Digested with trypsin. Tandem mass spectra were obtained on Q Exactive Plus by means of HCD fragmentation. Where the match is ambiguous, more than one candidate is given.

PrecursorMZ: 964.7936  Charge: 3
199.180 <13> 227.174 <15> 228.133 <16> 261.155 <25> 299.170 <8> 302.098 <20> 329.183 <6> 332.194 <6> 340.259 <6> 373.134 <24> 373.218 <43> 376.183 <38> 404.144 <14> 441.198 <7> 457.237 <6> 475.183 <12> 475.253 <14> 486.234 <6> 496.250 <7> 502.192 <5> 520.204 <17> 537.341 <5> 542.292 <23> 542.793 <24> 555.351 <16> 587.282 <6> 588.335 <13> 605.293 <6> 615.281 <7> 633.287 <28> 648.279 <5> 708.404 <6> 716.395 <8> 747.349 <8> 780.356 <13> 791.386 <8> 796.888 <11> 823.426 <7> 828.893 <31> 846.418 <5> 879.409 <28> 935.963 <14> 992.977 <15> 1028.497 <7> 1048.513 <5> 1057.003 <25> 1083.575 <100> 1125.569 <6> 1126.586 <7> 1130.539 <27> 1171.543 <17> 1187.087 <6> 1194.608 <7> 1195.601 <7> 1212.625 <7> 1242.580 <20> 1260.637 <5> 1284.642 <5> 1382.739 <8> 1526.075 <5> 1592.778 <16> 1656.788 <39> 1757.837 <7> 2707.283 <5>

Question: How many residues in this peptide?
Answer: The peptide is 27 residues long.

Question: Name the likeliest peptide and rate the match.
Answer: DGEAFLFGANITPM(+15.99)AVASTHVVC(+57.02)DPTR (0.99)

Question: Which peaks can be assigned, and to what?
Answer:
| m/z | ion |
|---|---|
| 228.133 | NI internal |
| 299.170 | ANI internal |
| 302.098 | b3 |
| 329.183 | NIT internal |
| 332.194 | AFL internal |
| 373.134 | b4 |
| 373.218 | y3 |
| 486.234 | PM(+15.99)AVA internal |
| 502.192 | b5-H2O |
| 520.204 | b5 |
| 605.293 | a6 |
| 615.281 | b6-H2O |
| 633.287 | b6 |
| 648.279 | y5 |
| 747.349 | y6 |
| 780.356 | b7 |
| 828.893 | y15²⁺ |
| 846.418 | y7 |
| 879.409 | y16²⁺ |
| 935.963 | y17²⁺ |
| 992.977 | y18²⁺ |
| 1028.497 | y19²⁺ |
| 1048.513 | y20-NH3²⁺ |
| 1057.003 | y20²⁺ |
| 1130.539 | y21²⁺ |
| 1171.543 | y10 |
| 1187.087 | y22²⁺ |
| 1242.580 | y11 |
| 1260.637 | y23²⁺ |
| 1592.778 | y15-CH4SO |
| 1656.788 | y15 |
| 1757.837 | y16 |
Further peaks fit a co-eluting peptide: LLLTNPLGSTELELNAQPGNVQLVDNK (3+, m/z 964.19): b2 227.174, y2 261.155, b3 340.259, y3 376.183, y4 475.253, b5 555.351, y5 588.335, y6 716.395, y10 1083.575